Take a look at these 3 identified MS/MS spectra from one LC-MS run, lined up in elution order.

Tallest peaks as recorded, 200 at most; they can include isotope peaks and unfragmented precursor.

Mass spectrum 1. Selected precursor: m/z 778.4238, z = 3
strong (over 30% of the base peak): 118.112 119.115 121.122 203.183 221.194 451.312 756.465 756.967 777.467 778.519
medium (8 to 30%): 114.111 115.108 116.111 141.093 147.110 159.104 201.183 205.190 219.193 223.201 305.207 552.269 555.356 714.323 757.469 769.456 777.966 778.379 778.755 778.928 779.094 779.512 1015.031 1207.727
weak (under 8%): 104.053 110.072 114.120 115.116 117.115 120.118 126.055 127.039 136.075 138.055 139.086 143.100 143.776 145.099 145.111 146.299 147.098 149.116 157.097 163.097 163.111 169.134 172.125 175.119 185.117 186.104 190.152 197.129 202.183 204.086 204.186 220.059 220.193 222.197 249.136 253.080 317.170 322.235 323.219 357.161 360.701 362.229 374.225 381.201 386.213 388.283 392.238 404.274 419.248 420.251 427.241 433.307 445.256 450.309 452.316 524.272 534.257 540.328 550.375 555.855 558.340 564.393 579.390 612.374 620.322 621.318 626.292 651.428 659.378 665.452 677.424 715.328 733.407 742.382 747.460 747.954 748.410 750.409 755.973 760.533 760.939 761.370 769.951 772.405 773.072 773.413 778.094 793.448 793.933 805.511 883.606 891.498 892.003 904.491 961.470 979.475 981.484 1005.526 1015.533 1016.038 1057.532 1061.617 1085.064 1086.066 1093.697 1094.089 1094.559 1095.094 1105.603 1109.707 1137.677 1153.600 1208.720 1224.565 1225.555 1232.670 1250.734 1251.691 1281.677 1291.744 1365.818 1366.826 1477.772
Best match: (itraq8)-SC(cam)PVGSSMNPEK(itraq8)K(itraq8)
Confidence: very strong
Alternative assignments: n/a
Mods: an iTRAQ 8-plex tag on the N-terminus, carbamidomethylation on C2, an iTRAQ 8-plex tag on K12 and an iTRAQ 8-plex tag on K13
Elemental formula: C78[13C]21H169N26[15N]3O30S2
Theoretical neutral mass: 2332.2647 Da
Share of listed intensity explained: 34%
From protein: Endothelin-converting enzyme 1 (C7M84_021305, A0A3R7LPK0)
Residues: 790-802
Peak assignments: 118.112 reporter, 119.115 reporter, 121.122 reporter, 451.312 y1+, 114.111 reporter, 115.108 reporter, 116.111 reporter, 555.356 y4++, 552.269 b2+, 891.498 y11++, 392.238 b1+, 1224.565 b9+, 1109.707 y4+, 555.855 y4++ isotope, 452.316 y1+ isotope, 748.410 b4+, 793.448 y9++, 961.470 b7-H2O+, 883.606 y2+, 117.115 reporter, 892.003 y11++ isotope, 979.475 b7+, 120.118 reporter, 524.272 a2+, 115.116 reporter, 621.318 a3+, 534.257 b2-H2O+, 104.053 M immonium, 433.307 y1-H2O+, 612.374 y5++, 772.405 prec-H2O+++, 114.120 reporter

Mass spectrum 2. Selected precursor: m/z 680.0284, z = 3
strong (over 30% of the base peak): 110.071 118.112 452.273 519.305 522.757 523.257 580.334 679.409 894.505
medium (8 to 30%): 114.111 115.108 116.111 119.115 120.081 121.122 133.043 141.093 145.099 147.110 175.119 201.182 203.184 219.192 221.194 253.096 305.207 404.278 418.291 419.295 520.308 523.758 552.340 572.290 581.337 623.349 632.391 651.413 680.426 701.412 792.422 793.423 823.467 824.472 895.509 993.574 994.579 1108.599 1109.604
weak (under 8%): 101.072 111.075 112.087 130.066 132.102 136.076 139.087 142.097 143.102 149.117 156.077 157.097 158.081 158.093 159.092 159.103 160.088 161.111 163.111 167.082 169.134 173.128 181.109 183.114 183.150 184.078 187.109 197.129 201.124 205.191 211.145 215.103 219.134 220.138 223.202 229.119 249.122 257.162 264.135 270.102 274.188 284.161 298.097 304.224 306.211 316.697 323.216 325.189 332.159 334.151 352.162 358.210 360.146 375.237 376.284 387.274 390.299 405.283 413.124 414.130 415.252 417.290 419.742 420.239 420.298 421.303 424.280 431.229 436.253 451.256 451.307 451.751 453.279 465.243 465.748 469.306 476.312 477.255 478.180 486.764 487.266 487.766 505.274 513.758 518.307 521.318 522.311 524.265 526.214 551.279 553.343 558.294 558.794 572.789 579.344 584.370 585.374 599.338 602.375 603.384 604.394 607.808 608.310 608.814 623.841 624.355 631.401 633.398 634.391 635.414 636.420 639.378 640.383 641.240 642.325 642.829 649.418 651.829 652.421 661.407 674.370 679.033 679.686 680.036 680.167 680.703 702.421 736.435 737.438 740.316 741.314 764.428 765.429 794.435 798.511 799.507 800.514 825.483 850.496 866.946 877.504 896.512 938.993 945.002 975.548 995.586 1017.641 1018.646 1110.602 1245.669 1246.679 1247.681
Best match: (itraq8)-VDIC(cam)HDVASITFTVR selected as M+1
Confidence: very strong
Alternative assignments: n/a
Mods: an iTRAQ 8-plex tag on the N-terminus and carbamidomethylation on C4
Elemental formula: C82[13C]7H145N24[15N]O27S
Theoretical neutral mass: 2036.0668 Da
Share of listed intensity explained: 57%
From protein: phospholipase D (C7M84_008512, A0A3R7PIK3)
Residues: 251-265
Peak assignments: 522.757 b6++, 110.071 H immonium, 519.305 b2+, 894.505 y8+, 523.257 b6++ isotope, 118.112 reporter, 119.115 reporter, 114.111 reporter, 115.108 reporter, 121.122 reporter, 823.467 y7+, 792.422 b4+, 116.111 reporter, 993.574 y9+, 1108.599 y10+, 632.391 b3+, 175.119 y1+, 895.509 y8+ isotope, 133.043 C(cam) immonium, 253.096 int(HD), 623.349 y5+, 404.278 b1+, 523.758 b6++ 2nd isotope, 1109.604 y10+ isotope, 572.290 b7++, 994.579 y9+ isotope, 824.472 y7+ isotope, 520.308 b2+ isotope, 793.423 b4+ isotope, 465.243 b5++, 764.428 a4+, 413.124 int(C(cam)HD), 736.435 y6+, 642.325 b9-H2O++, 896.512 y8+ 2nd isotope, 201.124 int(SI), 633.398 b3+ isotope, 298.097 int(C(cam)H), 607.808 b8++, 1110.602 y10+ 2nd isotope, 572.789 b7++ isotope, 173.128 int(SI-CO), 624.355 y5+ isotope, 608.310 b8++ isotope, 737.438 y6+ isotope, 1245.669 y11+, 604.394 a3+, 522.311 y4+, 995.586 y9+ 2nd isotope, 158.093 y1-NH3+, 1246.679 y11+ isotope, 524.265 b6++ 3rd isotope, 111.075 H immonium isotope, 465.748 b5++ isotope, 375.237 y3+, 358.210 y3-NH3+, 642.829 b9-H2O++ isotope, 257.162 y2-NH3+, 765.429 a4+ isotope, 376.284 a1+, 352.162 int(HDV), 274.188 y2+, 405.283 b1+ isotope, 513.758 b6-H2O++, 183.114 int(SI-H2O), 249.122 int(TF), 1247.681 y11+ 2nd isotope, 229.119 int(DI), 215.103 int(DV), 112.087 R-NH3 immonium, 187.109 int(DV-CO), 608.814 b8++ 2nd isotope, 414.130 int(C(cam)HD) isotope, 270.102 int(C(cam)H-CO), 505.274 y4-NH3+

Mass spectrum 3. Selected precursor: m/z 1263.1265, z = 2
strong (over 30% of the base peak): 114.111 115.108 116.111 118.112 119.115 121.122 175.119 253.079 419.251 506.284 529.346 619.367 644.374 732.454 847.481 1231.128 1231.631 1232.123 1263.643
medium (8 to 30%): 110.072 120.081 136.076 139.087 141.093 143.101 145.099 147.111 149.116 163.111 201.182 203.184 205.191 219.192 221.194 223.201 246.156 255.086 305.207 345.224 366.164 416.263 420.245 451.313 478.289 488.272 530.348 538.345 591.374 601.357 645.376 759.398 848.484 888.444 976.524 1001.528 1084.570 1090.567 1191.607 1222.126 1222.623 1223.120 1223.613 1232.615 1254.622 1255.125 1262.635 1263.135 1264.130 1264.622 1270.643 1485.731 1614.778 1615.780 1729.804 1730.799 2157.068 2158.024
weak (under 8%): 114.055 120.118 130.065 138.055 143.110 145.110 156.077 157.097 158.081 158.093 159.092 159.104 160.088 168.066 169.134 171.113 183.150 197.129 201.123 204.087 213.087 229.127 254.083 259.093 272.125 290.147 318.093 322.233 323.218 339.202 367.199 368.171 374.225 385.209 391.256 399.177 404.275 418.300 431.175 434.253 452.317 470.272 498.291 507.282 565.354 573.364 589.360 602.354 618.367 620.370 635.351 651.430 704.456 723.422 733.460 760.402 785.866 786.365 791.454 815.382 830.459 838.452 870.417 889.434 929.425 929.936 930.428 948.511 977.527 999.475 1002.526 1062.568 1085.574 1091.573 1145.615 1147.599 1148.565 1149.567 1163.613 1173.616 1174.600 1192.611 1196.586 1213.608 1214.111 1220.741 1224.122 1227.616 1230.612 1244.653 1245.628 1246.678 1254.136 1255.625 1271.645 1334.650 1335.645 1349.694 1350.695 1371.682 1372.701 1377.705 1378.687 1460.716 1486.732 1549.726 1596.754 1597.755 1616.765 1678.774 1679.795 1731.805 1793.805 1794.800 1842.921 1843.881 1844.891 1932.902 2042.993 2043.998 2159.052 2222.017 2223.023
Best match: (itraq8)-NSLLDENTWM(ox)LEDDLAVAR
Confidence: very strong
Alternative assignments: n/a
Mods: an iTRAQ 8-plex tag on the N-terminus and oxidation on M10
Elemental formula: C101[13C]7H173N28[15N]O38S
Theoretical neutral mass: 2524.2422 Da
Share of listed intensity explained: 64%
Peak assignments: 1231.631 prec-CH4SO++ isotope, 1231.128 prec-CH4SO++, 114.111 reporter, 121.122 reporter, 529.346 y5+, 119.115 reporter, 115.108 reporter, 118.112 reporter, 419.251 b1+, 1232.123 prec-CH4SO++ 2nd isotope, 847.481 b5+, 116.111 reporter, 644.374 y6+, 1263.643 prec++ isotope, 175.119 y1+, 619.367 b3+, 506.284 b2+, 732.454 b4+, 1263.135 prec++, 601.357 b3-H2O+, 246.156 y2+, 530.348 y5+ isotope, 848.484 b5+ isotope, 759.398 y7+, 591.374 a3+, 645.376 y6+ isotope, 1614.778 y14-CH4SO+, 976.524 b6+, 1090.567 b7+, 488.272 b2-H2O+, 1001.528 y9+, 1615.780 y14-CH4SO+ isotope, 1232.615 prec-CH4SO++ 3rd isotope, 416.263 y4+, 888.444 y8+, 1254.622 prec-NH3++, 478.289 a2+, 1270.643 y11-CH4SO+, 345.224 y3+, 1730.799 y15-CH4SO+ isotope, 1485.731 y13-CH4SO+, 1255.125 prec-NH3++ isotope, 1729.804 y15-CH4SO+, 1191.607 b8+, 733.460 b4+ isotope, 620.370 b3+ isotope, 977.527 b6+ isotope, 1255.625 prec-NH3++ 2nd isotope, 159.092 W immonium, 830.459 b5-NH3+, 1371.682 y12-CH4SO+, 1377.705 b9+, 1091.573 b7+ isotope, 1148.565 y10+, 507.282 b2+ isotope, 1254.136 prec-H2O++, 1271.645 y11-CH4SO+ isotope, 1062.568 a7+, 1173.616 b8-H2O+, 1678.774 y14+, 391.256 a1+, 760.402 y7+ isotope, 1486.732 y13-CH4SO+ isotope, 1349.694 a9+, 2043.998 y18-CH4SO+ isotope, 1002.526 y9+ isotope, 120.118 reporter, 229.127 y2-NH3+, 704.456 a4+, 1174.600 b8-NH3+, 201.123 int(SL), 1731.805 y15-CH4SO+ 2nd isotope, 1192.611 b8+ isotope, 1793.805 y15+, 158.093 y1-NH3+, 1163.613 a8+, 1794.800 y15+ isotope, 1932.902 b14-CH4SO+, 1335.645 y11+ isotope, 1149.567 y10+ isotope, 2042.993 y18-CH4SO+, 1350.695 a9+ isotope, 1549.726 y13+, 171.113 int(AV), 1334.650 y11+

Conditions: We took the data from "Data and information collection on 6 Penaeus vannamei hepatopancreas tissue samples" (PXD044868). Sample organism: Penaeus vannamei. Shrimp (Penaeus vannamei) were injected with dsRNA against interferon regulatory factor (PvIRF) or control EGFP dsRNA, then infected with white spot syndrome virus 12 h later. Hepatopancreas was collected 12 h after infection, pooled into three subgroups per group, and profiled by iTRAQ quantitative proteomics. Cleavage enzyme: trypsin. The peptides were measured on Q Exactive HF.